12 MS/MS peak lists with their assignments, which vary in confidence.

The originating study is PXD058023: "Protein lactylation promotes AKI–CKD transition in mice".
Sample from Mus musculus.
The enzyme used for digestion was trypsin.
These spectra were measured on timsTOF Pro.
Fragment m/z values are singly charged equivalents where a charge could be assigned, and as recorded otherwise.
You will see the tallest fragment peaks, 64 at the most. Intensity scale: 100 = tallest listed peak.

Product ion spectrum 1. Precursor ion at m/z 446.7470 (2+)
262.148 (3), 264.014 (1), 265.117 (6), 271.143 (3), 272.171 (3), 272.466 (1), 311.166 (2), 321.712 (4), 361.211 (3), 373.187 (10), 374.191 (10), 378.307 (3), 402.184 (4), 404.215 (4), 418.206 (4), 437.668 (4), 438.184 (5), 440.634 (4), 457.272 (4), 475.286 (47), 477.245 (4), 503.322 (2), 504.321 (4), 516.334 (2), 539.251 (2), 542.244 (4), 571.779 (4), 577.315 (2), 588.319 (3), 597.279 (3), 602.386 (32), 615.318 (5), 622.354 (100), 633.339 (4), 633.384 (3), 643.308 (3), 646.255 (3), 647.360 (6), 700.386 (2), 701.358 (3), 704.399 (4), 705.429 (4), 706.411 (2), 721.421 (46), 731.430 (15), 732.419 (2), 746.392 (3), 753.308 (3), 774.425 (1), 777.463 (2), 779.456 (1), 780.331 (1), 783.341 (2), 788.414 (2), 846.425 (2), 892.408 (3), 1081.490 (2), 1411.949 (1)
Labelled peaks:
- 475.29: y3 +K(hib)NK
- 622.35: y4 +F
- 721.42: y5 +V
- 361.21: y5 2+
- 271.14: b3 +GNV
- 418.21: b4 +F
- 746.39: b6 +K(hib)N
- 704.40: y5-NH3
- 615.32: b5-NH3
Candidate: GNVFK(hib)NK - tentative or GNVFKNK(hib) - tentative
Protein: Large ribosomal subunit protein eL19 (Rpl19, P84099); Protein positions: 129-135

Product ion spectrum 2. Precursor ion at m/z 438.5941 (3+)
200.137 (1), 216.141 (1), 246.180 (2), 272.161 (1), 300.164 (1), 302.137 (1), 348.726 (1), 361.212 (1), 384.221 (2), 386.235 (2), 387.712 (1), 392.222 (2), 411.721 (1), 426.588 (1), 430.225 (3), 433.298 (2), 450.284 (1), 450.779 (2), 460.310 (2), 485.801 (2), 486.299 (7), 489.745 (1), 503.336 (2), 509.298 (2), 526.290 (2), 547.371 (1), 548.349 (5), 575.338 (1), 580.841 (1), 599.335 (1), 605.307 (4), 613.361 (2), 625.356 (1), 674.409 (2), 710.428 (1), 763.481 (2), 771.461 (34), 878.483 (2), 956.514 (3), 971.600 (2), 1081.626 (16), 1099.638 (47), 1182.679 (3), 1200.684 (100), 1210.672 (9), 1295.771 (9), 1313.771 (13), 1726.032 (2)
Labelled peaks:
- 246.18: y2 +VK
- 460.31: y3 +K(hib)
- 575.34: y4 +D
- 674.41: y5 +V
- 771.46: y6 +P
- 386.24: y6 2+
- 450.28: y7 2+ +K
- 485.80: y8 2+ +A
- 1099.64: y9 +E
- 1200.68: y10 +T
- 272.16: b5 2+
- 1081.63: y9-H2O
- 1182.68: y10-H2O
- 526.29: b5-NH3
- 361.21: b7-H2O 2+
- 1313.77: precursor
- 302.14: internal TEA
- 625.36: internal PVDK(hib)V
Candidate: LTEAKPVDK(hib)VK - good
Chemical formula: C59H104N14O19; Calculated monoisotopic mass: 1312.7602 Da; Precursor mass error: +0.2 ppm; Protein: Large ribosomal subunit protein bL12m (Mrpl12, Q9DB15); Protein positions: 137-147

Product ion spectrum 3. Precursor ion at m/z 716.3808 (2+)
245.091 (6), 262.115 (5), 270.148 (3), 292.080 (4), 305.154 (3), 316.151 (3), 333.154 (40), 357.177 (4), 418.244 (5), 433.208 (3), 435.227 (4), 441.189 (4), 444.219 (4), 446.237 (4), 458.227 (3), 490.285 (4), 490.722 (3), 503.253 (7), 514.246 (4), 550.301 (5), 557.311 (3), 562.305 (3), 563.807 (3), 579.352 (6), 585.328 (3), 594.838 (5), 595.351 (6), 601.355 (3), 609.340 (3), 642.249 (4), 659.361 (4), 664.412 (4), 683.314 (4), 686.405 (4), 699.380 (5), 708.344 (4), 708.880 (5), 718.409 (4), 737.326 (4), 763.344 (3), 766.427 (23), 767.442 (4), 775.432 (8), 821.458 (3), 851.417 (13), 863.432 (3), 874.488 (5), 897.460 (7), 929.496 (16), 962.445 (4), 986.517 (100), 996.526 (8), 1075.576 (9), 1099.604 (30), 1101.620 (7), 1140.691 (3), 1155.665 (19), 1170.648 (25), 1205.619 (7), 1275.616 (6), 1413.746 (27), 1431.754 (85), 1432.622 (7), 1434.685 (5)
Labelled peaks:
- 490.29: y3 +K(hib)EK
- 766.43: y5 +YL
- 929.50: y6 +Y
- 986.52: y7 +G
- 1099.60: y8 +I
- 550.30: y8 2+
- 1170.65: y9 +A
- 659.36: y10 2+ +F
- 262.12: b2 +NF
- 333.15: b3 +A
- 446.24: b4 +I
- 503.25: b5 +G
- 245.09: b2-NH3
- 305.15: a3
- 418.24: a4
- 1431.75: precursor
Candidate: NFAIGYYLK(hib)EK - tentative or NFAIGYYLKEK(hib) - speculative
Protein: Glutaminase kidney isoform, mitochondrial (Gls, D3Z7P3); Protein positions: 393-403

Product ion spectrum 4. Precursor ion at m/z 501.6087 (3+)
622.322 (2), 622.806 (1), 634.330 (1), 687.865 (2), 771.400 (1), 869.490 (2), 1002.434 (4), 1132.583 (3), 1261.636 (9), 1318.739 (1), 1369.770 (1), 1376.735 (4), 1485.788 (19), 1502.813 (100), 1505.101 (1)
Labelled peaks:
- 634.33: y5
- 771.40: y6 +H
- 1132.58: y8 +K(hib)F
- 1261.64: y9 +E
- 687.87: y10 2+ +I
- 869.49: b6
- 622.32: y9-H2O 2+
- 622.81: y9-NH3 2+
- 1502.81: precursor
Candidate: KIEK(hib)FHSQLMR - tentative

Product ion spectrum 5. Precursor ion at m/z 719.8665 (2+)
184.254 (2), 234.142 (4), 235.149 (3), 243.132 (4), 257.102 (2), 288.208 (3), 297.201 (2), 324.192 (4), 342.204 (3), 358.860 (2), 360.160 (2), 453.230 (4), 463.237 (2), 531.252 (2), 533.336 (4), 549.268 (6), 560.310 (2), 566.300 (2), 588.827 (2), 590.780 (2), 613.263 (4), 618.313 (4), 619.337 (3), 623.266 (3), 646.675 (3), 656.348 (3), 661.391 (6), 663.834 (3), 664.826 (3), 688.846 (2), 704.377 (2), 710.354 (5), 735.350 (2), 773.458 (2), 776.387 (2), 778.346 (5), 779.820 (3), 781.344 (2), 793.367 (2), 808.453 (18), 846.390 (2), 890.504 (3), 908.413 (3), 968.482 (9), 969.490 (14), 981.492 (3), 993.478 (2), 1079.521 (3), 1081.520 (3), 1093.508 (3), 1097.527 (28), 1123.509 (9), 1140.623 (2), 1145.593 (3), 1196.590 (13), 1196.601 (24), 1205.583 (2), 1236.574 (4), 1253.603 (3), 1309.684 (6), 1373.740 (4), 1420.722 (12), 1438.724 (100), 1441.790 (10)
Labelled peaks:
- 234.14: y2 +SK
- 533.34: y4 +K(cm)I
- 661.39: y5 +Q
- 808.45: y6 +F
- 968.48: y7 +C(cam)
- 1097.53: y8 +E
- 549.27: y8 2+
- 1196.60: y9 +V
- 1309.68: y10 +L
- 243.13: b2 +EL
- 342.20: b3 +V
- 778.35: b6 +EC(cam)F
- 1205.58: b9 +QK(cm)I
- 1079.52: y8-H2O
- 324.19: b3-H2O
- 453.23: b4-H2O
- 613.26: b5-H2O
- 1438.72: precursor
Candidate: ELVEC(cam)FQK(cm)ISK - fair

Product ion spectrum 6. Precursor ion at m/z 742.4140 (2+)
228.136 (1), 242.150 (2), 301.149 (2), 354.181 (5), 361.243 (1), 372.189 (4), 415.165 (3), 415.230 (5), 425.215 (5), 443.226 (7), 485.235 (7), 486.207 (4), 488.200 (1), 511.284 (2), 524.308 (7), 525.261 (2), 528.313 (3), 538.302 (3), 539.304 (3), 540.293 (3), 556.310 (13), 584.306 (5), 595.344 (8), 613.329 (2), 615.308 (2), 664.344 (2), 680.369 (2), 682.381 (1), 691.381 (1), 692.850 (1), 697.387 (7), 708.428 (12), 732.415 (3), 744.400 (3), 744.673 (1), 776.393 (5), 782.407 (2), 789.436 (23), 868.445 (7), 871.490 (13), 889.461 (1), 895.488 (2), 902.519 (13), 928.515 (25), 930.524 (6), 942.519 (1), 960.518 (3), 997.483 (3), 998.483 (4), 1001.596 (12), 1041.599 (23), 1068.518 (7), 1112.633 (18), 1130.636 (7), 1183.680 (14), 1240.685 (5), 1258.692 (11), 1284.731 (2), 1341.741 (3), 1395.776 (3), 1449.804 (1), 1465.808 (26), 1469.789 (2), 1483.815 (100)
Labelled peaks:
- 361.24: y2 +K(hib)K
- 524.31: y3 +Y
- 595.34: y4 +A
- 708.43: y5 +L
- 871.49: y6 +Y
- 928.52: y7 +G
- 1041.60: y8 +L
- 1112.63: y9 +A
- 1183.68: y10 +A
- 1284.73: y11 +T
- 1341.74: y12 +G
- 301.15: b4
- 372.19: b5 +A
- 443.23: b6 +A
- 556.31: b7 +L
- 613.33: b8 +G
- 776.39: b9 +Y
- 960.52: b11 +LA
- 354.18: b5-H2O
- 425.22: b6-H2O
- 538.30: b7-H2O
- 415.23: a6
- 528.31: a7
- 1483.82: precursor
- 242.15: internal ALG
Candidate: AAGTAALGYLAYK(hib)K - good
Chemical formula: C69H110N16O20; Calculated monoisotopic mass: 1482.8082 Da; Precursor mass error: +3.5 ppm; Protein: CDGSH iron-sulfur domain-containing protein 1 (Cisd1, Q91WS0); Protein positions: 20-33; Specificity: one end was not made by the enzyme

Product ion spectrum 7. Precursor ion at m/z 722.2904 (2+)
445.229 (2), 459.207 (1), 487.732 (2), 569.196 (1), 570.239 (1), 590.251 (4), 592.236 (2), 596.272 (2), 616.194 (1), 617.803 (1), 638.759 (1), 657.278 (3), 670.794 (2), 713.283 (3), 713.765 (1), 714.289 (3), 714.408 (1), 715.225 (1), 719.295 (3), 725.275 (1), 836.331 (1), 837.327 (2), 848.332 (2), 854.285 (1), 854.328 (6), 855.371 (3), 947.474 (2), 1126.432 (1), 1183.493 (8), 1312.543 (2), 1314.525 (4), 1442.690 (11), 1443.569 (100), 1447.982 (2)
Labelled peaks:
- 725.28: y6
- 854.33: y7 +E
- 1183.49: y9 +DK(hib)
- 1312.54: y10 +E
- 590.25: b4
- 719.30: b5 +E
- 848.33: b6 +E
- 836.33: y7-H2O
- 713.28: precursor-H2O 2+
- 713.77: precursor-NH3 2+
- 1443.57: precursor
Candidate: MEDK(hib)EEC(cam)SSSR - good
Chemical formula: C54H90N16O26S2; Calculated monoisotopic mass: 1442.5654 Da; Precursor mass error: +0.6 ppm; Protein: Protein deacetylase HDAC6 (Hdac6, Q9Z2V5); Protein positions: 838-848

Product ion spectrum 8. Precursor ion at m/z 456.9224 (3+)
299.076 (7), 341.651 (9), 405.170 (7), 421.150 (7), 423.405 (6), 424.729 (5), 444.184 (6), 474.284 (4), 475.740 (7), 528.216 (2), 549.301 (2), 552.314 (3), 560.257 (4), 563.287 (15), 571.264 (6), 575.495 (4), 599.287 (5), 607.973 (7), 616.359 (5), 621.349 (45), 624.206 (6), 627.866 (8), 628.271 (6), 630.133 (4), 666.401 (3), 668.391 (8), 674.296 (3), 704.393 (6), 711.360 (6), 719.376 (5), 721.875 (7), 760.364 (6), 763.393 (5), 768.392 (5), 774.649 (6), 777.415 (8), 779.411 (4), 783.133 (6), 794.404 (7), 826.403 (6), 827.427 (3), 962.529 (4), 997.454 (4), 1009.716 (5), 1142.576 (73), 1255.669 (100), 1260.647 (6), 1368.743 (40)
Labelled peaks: none
Candidate: no peptide assigned

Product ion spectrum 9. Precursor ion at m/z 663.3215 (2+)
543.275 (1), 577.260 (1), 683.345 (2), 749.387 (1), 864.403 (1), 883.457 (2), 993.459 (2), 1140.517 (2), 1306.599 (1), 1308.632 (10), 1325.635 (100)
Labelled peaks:
- 749.39: y6
- 864.40: y7 +D
- 1140.52: y9 +FE
- 577.26: b5
- 993.46: b8 +MAK(hib)
- 1325.64: precursor
Candidate: GKFEDMAK(hib)ADK - speculative

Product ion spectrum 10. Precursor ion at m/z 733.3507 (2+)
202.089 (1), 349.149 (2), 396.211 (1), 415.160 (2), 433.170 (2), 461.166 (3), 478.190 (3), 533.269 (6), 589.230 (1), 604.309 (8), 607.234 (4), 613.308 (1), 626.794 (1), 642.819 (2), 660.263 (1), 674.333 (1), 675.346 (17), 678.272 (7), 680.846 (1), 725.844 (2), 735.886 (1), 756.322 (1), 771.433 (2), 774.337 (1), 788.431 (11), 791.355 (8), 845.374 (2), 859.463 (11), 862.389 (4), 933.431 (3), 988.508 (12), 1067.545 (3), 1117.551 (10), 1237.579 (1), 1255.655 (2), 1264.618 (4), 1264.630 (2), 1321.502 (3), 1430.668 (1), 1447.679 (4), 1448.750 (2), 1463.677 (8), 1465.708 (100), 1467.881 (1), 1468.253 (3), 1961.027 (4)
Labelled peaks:
- 396.21: y2 +K(hib)Y
- 533.27: y3 +H
- 604.31: y4 +A
- 675.35: y5 +A
- 788.43: y6 +L
- 859.46: y7 +A
- 988.51: y8 +E
- 1117.55: y9 +E
- 1264.62: y10 +F
- 349.15: b3 +SNF
- 478.19: b4 +E
- 607.23: b5 +E
- 678.27: b6 +A
- 791.36: b7 +L
- 862.39: b8 +A
- 933.43: b9 +A
- 642.82: b11 2+ +HK(hib)
- 461.17: b4-NH3
- 589.23: b5-H2O
- 660.26: b6-H2O
- 774.34: b7-NH3
- 845.37: b8-NH3
Candidate: SNFEEALAAHK(hib)Y - good
Chemical formula: C66H96N16O22; Calculated monoisotopic mass: 1464.6885 Da; Precursor mass error: -1.1 ppm; Protein: Protein disulfide-isomerase (P4hb, P09103); Protein positions: 34-45; Specificity: one end was not made by the enzyme

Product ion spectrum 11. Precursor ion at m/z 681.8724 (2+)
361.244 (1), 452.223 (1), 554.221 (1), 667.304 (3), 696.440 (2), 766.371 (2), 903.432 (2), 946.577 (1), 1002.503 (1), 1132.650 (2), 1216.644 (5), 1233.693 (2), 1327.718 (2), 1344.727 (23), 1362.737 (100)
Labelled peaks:
- 361.24: y2 +K(hib)K
- 696.44: y5 +VHV
- 946.58: y7 +HL
- 1132.65: y9 +GE
- 1233.69: y10 +T
- 554.22: b5
- 667.30: b6 +L
- 766.37: b7 +V
- 903.43: b8 +H
- 452.22: b8 2+
- 1002.50: b9 +V
- 1216.64: b10 +K(hib)
- 1362.74: precursor
Candidate: ETGEHLVHVK(hib)K - good
Chemical formula: C60H99N17O19; Calculated monoisotopic mass: 1361.7303 Da; Precursor mass error: -0.0 ppm; Protein: Filamin-A (Flna, Q8BTM8); Protein positions: 2015-2025

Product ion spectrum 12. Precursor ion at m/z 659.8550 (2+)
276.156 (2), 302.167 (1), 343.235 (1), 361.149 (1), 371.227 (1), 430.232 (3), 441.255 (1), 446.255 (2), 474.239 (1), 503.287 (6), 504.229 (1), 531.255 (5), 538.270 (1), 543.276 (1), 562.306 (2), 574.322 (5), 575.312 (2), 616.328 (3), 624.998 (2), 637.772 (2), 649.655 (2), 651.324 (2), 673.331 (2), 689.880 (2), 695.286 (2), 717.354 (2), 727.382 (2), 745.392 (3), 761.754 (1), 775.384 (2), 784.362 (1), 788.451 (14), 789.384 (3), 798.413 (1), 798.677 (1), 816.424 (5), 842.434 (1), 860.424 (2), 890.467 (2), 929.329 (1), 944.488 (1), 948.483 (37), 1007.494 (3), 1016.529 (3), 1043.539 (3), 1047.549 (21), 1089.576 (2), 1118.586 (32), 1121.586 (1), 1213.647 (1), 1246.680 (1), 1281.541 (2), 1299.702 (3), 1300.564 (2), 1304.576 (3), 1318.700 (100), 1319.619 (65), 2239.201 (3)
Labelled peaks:
- 276.16: y2 +EK
- 446.26: y4 +AV
- 503.29: y5 +G
- 574.32: y6 +A
- 788.45: y7 +K(hib)
- 948.48: y8 +C(cam)
- 1047.55: y9 +V
- 1118.59: y10 +A
- 616.33: y11 2+ +L
- 371.23: b4
- 531.26: b5 +C(cam)
- 745.39: b6 +K(hib)
- 816.42: b7 +A
- 944.49: b9 +GA
- 1043.54: b10 +V
- 1213.65: y11-H2O
- 727.38: b6-H2O
- 798.41: b7-H2O
- 343.24: a4
- 1318.70: precursor
- 474.24: internal VC(cam)K(hib)
Candidate: SLAVC(cam)K(hib)AGAVEK - good
Chemical formula: C56H99N15O19S; Calculated monoisotopic mass: 1317.6962 Da; Precursor mass error: -0.6 ppm; Specificity: one end was not made by the enzyme